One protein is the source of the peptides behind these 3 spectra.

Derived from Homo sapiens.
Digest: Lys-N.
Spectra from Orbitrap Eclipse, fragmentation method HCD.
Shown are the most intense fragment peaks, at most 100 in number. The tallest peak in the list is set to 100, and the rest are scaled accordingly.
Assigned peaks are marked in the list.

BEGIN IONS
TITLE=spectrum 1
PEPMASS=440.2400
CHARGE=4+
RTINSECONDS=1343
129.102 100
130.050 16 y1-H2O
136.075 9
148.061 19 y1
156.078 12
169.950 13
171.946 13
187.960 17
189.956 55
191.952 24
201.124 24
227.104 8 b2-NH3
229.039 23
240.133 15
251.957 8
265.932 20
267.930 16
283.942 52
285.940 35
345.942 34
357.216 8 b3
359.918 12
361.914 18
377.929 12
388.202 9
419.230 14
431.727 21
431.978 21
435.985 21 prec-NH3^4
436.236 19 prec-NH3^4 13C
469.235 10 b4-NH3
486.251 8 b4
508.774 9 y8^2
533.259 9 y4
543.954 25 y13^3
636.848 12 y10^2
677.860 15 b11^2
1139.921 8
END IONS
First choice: KDLEQKDRVLEQKE, probability 99%

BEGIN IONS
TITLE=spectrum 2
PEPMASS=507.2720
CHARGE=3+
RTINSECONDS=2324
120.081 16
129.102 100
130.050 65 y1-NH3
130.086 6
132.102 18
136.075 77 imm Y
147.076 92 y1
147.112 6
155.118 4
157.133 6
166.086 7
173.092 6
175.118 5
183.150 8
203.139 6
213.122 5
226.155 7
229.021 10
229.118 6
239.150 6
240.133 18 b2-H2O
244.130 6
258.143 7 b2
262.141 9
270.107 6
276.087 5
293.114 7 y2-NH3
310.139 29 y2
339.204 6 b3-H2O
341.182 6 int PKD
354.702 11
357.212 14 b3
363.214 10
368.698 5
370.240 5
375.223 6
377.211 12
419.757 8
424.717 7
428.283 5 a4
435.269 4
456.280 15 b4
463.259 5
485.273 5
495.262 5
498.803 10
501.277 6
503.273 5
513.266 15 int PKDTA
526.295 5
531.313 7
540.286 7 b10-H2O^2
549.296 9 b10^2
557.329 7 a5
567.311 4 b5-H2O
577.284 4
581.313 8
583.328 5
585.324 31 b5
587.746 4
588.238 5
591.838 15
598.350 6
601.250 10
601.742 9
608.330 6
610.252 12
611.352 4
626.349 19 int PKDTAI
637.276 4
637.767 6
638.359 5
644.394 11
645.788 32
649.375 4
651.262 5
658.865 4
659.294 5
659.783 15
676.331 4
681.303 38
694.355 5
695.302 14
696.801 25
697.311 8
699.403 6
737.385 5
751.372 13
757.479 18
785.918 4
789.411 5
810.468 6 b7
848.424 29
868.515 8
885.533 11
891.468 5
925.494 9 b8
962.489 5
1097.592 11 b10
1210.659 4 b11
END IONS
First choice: KEVVEPKDTAIYQ, probability 99%
Likely interfering peptide: KQILGVIDK (2+, m/z 507.32): y1 (147.112), y2 (262.141), y3 (375.223), y5 (531.313), y6 (644.394), y7 (757.479), y8 (885.533)

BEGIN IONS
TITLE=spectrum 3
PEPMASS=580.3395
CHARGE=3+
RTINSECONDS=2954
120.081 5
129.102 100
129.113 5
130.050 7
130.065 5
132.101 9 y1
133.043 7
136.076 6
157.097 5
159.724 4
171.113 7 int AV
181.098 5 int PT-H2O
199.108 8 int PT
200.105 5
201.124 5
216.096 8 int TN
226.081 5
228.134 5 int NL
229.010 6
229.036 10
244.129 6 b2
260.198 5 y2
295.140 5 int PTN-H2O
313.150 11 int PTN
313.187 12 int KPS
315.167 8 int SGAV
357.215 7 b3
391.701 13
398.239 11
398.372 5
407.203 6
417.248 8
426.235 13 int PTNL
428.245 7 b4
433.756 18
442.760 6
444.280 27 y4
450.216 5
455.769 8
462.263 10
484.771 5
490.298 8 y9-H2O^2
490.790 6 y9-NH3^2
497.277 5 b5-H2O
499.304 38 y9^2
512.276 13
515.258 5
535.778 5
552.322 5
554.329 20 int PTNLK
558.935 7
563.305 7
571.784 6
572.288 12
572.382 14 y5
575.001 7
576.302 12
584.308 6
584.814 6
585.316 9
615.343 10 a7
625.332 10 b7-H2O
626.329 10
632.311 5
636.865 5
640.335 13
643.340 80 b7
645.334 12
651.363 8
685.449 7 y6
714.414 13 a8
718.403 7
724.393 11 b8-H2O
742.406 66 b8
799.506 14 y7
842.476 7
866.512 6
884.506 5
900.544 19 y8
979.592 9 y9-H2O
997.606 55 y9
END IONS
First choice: KDLASGAVPTNLKPSKI, probability 99%

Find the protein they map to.
Microtubule-associated protein 1A (MAP1A, P78559).